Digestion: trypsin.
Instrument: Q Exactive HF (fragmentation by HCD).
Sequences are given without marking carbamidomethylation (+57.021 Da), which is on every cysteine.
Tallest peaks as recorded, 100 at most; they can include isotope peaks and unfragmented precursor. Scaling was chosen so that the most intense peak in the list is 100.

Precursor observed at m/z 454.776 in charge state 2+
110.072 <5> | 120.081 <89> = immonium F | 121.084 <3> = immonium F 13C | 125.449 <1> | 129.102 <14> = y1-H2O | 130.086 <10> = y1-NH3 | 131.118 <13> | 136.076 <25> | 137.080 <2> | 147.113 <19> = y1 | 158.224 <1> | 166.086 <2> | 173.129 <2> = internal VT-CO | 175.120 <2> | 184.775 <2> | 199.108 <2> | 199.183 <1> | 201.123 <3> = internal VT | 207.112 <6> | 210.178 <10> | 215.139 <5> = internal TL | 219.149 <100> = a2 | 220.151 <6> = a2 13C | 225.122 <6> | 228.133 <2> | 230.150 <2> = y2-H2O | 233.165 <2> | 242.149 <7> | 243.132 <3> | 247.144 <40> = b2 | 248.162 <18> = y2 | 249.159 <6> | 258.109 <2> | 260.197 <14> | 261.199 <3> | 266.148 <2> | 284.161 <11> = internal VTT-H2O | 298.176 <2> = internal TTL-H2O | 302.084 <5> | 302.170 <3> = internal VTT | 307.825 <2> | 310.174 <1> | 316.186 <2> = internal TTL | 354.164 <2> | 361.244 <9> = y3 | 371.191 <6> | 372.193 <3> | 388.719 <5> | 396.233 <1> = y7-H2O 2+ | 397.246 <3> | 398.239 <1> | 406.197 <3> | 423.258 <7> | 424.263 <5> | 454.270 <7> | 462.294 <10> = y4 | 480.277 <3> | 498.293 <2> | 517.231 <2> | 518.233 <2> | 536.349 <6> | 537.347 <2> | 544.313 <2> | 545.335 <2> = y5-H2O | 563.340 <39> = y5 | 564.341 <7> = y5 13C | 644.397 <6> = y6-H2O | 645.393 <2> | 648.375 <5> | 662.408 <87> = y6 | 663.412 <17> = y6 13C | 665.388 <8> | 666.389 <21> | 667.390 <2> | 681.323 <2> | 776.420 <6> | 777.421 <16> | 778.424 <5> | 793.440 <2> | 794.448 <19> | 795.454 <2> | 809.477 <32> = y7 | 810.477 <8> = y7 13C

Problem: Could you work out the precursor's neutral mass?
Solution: Neutral mass: 907.537 Da; formula: (m/z − 1.00728) × 2.

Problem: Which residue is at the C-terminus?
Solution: Lysine [K].

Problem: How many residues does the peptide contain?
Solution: It has 8 residues.

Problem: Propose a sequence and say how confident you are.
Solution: VFVTTLTK - 99%
Apparently also in the isolation window: IQELYLK, 2+, precursor 453.77. Ions: b2 (242.149); y2 (260.197); b3 (371.191); y3 (423.258); y4 (536.349); y5 (665.388); y6 (793.440)